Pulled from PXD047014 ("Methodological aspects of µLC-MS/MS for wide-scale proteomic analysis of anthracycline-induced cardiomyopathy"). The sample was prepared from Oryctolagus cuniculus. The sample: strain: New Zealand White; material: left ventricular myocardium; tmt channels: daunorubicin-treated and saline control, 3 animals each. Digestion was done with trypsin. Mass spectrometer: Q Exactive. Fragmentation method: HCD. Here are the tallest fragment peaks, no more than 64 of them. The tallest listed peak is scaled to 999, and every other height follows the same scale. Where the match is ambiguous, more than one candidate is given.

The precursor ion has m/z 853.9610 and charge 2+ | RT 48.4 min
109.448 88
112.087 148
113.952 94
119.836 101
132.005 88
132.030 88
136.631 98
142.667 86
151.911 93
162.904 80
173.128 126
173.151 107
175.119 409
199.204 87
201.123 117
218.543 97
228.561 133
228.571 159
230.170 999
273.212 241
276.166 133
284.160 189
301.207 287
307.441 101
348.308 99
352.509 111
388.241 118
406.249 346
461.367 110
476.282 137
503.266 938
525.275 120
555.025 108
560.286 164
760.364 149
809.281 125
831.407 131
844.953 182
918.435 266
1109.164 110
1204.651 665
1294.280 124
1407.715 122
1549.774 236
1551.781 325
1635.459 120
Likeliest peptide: (+229.16)-ASN(+0.98)GAEASITVTVTR
Reliability: secure, 99%
Competing matches: nothing close
Elemental formula: C68[13C]4H124N19[15N]O27; Theoretical neutral mass: 1705.9049 Da; Protein match: Basement membrane-specific heparan sulfate proteoglycan core protein (HSPG2, G1TN89); Protein's organism: Oryctolagus cuniculus; Observed mass: 1705.907 Da; Order not fixed by the main ion series: A5-E6, I9-V11, T12-V13
Labelled peaks:
| m/z | ion |
|---|---|
| 175.119 | y1 |
| 276.166 | y2 |
| 476.282 | y4 |
| 1204.651 | y12 |
| 301.207 | b1 |
| 388.241 | b2 |
| 503.266 | b3 |
| 560.286 | b4 |
| 760.364 | b6 |
| 831.407 | b7 |
| 918.435 | b8 |
| 273.212 | a1 |
| 844.953 | precursor-H2O 2+ |
| 173.128 | int. SI-CO |
| 201.123 | int. SI |
| 112.087 | imm(R-NH3) |
| 230.170 | tag ion |